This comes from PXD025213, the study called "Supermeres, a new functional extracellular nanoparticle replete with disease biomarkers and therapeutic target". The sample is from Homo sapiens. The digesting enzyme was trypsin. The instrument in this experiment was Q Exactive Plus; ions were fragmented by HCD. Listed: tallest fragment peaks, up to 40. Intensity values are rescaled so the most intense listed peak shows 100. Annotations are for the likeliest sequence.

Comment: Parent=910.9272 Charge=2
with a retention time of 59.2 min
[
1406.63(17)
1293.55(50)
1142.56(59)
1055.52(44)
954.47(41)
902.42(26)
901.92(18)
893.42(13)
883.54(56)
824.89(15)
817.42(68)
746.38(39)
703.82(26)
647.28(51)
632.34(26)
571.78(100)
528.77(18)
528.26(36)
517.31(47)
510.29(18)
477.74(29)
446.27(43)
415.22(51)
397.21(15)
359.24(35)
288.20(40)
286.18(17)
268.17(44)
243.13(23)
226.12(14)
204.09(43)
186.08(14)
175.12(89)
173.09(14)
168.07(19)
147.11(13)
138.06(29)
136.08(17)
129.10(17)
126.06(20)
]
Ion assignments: 571.78 [y11++], 175.12 [y1+], 817.42 [y8+], 1142.56 [y11+], 415.22 [b4+], 647.28 [y12++], 1293.55 [y12+], 517.31 [y5+], 1055.52 [y10+], 268.17 [b3-H2O+], 446.27 [y4+], 954.47 [y9+], 288.20 [y2+], 746.38 [y7+], 359.24 [y3+], 477.74 [y9++], 902.42 [prec-H2O++ isotope], 632.34 [y6+], 703.82 [y13++], 243.13 [int IE], 901.92 [prec-H2O++], 510.29 [b5-H2O+], 286.18 [b3+], 1406.63 [y13+], 397.21 [b4-H2O+], 824.89 [y15++], 173.09 [b2+]
Best match: ATIELC[+47.9847]STHANDASALR (fairly confident)
PTMs: trioxidation on C6; Elemental formula: C72H121N23O30S; Error: +1.5 ppm; Explained intensity: 77%; Cleavages seen: 15 of 16; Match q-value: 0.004; Protein match: Exportin-2 (CSE1L, P55060); Position in protein: 190-206; Species: Homo sapiens; Observed mass: 1819.840 Da; Stretches of unproven order: A1-T2